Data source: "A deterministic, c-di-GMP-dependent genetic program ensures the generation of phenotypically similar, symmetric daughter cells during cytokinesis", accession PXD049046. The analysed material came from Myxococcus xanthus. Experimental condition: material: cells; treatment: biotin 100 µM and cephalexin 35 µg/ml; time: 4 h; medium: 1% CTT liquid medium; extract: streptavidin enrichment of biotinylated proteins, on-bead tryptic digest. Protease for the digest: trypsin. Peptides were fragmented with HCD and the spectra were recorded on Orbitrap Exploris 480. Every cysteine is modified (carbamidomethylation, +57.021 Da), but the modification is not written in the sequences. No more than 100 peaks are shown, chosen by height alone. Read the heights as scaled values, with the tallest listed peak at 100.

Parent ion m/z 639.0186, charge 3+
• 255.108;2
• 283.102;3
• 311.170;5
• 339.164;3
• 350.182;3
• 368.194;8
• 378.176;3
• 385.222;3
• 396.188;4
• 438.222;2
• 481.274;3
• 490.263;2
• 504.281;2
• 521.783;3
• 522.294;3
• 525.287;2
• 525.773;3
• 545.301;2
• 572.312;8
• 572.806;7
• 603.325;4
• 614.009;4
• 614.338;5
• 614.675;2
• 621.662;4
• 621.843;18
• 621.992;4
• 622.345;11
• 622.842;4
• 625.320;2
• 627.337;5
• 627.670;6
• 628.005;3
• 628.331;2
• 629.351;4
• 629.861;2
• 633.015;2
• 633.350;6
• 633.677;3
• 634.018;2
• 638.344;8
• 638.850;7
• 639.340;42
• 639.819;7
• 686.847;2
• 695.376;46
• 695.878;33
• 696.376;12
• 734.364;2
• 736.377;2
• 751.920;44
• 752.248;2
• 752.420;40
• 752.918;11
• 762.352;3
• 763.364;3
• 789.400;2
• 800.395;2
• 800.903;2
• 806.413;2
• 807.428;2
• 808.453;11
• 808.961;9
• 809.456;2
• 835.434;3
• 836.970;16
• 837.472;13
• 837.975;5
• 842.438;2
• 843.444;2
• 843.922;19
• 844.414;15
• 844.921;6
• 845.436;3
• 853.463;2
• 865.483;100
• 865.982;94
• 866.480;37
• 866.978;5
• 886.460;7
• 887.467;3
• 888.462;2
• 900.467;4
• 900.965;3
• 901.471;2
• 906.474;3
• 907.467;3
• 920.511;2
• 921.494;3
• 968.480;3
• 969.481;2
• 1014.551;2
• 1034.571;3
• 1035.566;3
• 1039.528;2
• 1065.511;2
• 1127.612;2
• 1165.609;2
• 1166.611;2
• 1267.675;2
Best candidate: GQGGLLFVTRPWPSMLR
Certainty: almost certain, 99%
Modifications: none
Elemental formula: C88H139N25O21S
Theoretical neutral mass: 1914.0298 Da
Precursor mass error: +2.2 ppm
Matched intensity: 61%
Bond coverage: 11 of 16
Neutral mass: 1914.034 Da
Marked peaks:
b4-NH3: 283.102
b5-NH3: 396.188
y8^2: 521.783
y9^2: 572.312
y5: 603.325
y10^2: 621.843
y10^2 isotope: 622.345
y10^2 2nd isotope: 622.842
precursor-H2O^3: 633.015
precursor-NH3^3: 633.350
y11^2: 695.376
y11^2 isotope: 695.878
y11^2 2nd isotope: 696.376
y12^2: 751.920
y6: 789.400
y13^2: 808.453
y13^2 isotope: 808.961
y13^2 2nd isotope: 809.456
y14^2: 836.970
y14^2 isotope: 837.472
y14^2 2nd isotope: 837.975
y15^2: 865.483
y15^2 isotope: 865.982
y15^2 2nd isotope: 866.480
y15^2 3rd isotope: 866.978
y7: 886.460
y7 isotope: 887.467
y16-H2O^2: 920.511
Probably co-isolated: GHNPAVDALADTLYSELK (3+, m/z 638.66): y6 752.420, b8 762.352, y7 853.463, y9 1039.528